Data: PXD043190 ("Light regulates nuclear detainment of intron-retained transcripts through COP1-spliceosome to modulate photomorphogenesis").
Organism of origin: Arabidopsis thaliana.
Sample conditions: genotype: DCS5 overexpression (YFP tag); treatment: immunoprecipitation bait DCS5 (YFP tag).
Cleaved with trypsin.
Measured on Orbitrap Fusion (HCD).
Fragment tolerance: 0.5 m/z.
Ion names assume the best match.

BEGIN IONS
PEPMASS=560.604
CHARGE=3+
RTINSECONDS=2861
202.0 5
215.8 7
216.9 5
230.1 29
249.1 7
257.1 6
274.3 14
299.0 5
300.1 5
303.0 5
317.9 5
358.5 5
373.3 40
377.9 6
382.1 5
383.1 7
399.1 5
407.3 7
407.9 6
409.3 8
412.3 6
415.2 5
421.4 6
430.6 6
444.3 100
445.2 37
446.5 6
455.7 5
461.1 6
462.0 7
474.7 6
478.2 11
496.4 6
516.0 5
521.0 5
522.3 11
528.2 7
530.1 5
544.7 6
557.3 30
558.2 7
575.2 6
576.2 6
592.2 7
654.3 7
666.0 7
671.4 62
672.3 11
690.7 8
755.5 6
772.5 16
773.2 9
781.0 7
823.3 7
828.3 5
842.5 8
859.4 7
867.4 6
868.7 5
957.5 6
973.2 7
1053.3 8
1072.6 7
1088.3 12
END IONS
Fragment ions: 274.3 [y2] | 373.3 [y3] | 444.3 [y4] | 557.3 [y5] | 671.4 [y6] | 772.5 [y7] | 859.4 [y8] | 230.1 [b2] | 592.2 [b5] | 842.5 [y8-NH3] | 478.2 [y9-H2O²⁺] | 575.2 [b5-NH3] | 202.0 [a2] | 558.2 [y5 iso1] | 672.3 [y6 iso1]
Likeliest peptide: NDNTFDNSTNIAVVR
Confidence in the match: 99%
Modifications: none
Calculated mass: 1678.7911 Da
Matched intensity: 51%
Source protein: Uncharacterized methyltransferase At2g41040, chloroplastic (At2g41040, Q0WPT7)
Organism: Arabidopsis thaliana
Precursor neutral mass: 1678.790 Da
Order taken from the database: N1-D2, N3-F5, D6-N7, V14-R15